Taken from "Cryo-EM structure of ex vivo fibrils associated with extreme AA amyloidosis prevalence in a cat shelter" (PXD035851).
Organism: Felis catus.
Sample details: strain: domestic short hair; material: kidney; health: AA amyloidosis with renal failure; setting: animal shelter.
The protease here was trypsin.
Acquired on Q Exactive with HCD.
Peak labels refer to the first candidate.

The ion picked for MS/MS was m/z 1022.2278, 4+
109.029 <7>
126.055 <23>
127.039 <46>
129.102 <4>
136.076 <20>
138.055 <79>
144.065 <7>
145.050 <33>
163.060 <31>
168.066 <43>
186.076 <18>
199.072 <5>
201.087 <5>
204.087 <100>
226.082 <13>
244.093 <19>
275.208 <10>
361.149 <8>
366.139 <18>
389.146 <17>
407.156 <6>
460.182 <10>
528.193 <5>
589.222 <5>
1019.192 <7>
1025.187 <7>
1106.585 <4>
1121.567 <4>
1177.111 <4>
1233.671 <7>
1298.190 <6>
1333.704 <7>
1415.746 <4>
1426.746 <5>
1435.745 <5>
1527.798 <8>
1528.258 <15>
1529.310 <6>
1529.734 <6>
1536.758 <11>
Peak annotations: none made
Peptide call: unknown